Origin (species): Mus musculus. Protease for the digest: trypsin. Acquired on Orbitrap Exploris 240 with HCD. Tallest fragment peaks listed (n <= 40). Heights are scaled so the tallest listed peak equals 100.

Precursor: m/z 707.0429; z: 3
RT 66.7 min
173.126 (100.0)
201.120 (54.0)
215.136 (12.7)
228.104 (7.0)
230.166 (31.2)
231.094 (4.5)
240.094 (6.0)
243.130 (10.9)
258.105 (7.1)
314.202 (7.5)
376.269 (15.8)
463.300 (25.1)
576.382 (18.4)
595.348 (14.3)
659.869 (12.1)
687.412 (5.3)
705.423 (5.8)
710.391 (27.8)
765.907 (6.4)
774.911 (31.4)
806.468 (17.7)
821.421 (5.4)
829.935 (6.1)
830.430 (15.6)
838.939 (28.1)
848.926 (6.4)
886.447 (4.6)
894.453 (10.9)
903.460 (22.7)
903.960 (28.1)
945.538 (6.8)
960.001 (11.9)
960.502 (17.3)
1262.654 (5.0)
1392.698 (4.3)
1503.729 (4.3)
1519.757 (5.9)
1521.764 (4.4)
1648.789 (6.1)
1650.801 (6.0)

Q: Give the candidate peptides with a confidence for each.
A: SLLEQETENLRTEISK[TMT6plex]
Estimated confidence: very high, 99%

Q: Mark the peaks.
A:
a2: 173.126
b2: 201.120
int. LE-CO: 215.136
whole tag: 230.166
int. ET: 231.094
int. EQ-H2O: 240.094
int. LE: 243.130
int. EQ: 258.105
b3: 314.202
y1: 376.269
y2: 463.300
y3: 576.382
y8²⁺: 595.348
y9²⁺: 659.869
y4-H2O: 687.412
y4: 705.423
y10²⁺: 710.391
y11-H2O²⁺: 765.907
y11²⁺: 774.911
y5: 806.468
y12-H2O²⁺: 829.935
y12-NH3²⁺: 830.430
y12²⁺: 838.939
y13-H2O²⁺: 894.453
y13²⁺: 903.460
y13²⁺ 13C: 903.960
y6-NH3: 945.538
y14²⁺: 960.001
y14²⁺ 13C: 960.502

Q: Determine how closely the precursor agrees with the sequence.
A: A theoretical m/z of 707.0530 puts the error at -14.3 ppm.

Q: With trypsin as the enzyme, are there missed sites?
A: 1 found, after R11.